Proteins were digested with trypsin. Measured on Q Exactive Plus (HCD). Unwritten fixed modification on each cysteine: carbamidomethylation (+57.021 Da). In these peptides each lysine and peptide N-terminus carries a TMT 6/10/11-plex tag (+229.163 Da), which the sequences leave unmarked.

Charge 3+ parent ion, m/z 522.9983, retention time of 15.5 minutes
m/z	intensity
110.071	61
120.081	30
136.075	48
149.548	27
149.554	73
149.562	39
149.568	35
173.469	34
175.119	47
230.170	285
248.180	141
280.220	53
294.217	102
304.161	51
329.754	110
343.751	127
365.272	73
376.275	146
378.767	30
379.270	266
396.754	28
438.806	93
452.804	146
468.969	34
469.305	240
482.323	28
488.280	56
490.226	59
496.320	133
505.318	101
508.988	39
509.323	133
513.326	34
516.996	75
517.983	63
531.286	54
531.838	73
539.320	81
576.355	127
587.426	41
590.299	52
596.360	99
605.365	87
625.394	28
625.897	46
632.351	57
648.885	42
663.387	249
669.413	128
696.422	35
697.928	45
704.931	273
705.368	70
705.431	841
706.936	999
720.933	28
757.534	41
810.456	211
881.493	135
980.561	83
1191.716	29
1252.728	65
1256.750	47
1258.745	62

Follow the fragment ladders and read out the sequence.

In neutral form, the 3+ precursor at m/z 522.9983 has a mass of 1565.973 Da.

y series read C-terminus first; origin at water plus a proton (19.018):
y1 376.275: +357.257 = K(+229.16)
y2 505.318: +129.043 = E
y3 576.355: +71.037 = A
y4 663.387: +87.032 = S
y5 810.456: +147.069 = F
y6 881.493: +71.037 = A
y7 980.561: +99.068 = V
From the last y ion to the intact peptide (MH+): 586.42 = K(+229.16) with the terminal +229.16

Start at 1.007 (a proton) and follow the b series from the N-terminus:
b1 587.426: +586.419 = K(+229.16) with the terminal +229.16
b3 757.534: +170.108 = possibly A + V, or G + L/I (order not shown)
b ion 1191.716: +434.182 = unidentified residues
MH+ less water exceeds the last b ion by 357.25, corresponding to K(+229.16)

KVAFSAEK is the matched peptide, and its calculated mass is 1565.975 Da.

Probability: 99%
Fragment assignments: 376.275 [y1+]; 505.318 [y2+]; 576.355 [y3+]; 663.387 [y4+]; 810.456 [y5+]; 881.493 [y6+]; 980.561 [y7+]; 587.426 [b1+]; 294.217 [b1++]; 343.751 [b2++]; 757.534 [b3+]; 379.270 [b3++]; 452.804 [b4++]; 496.320 [b5++]; 531.838 [b6++]; 1191.716 [b7+]; 596.360 [b7++]; 516.996 [prec-H2O+++]; 120.081 [immonium F]; 230.170 [whole tag]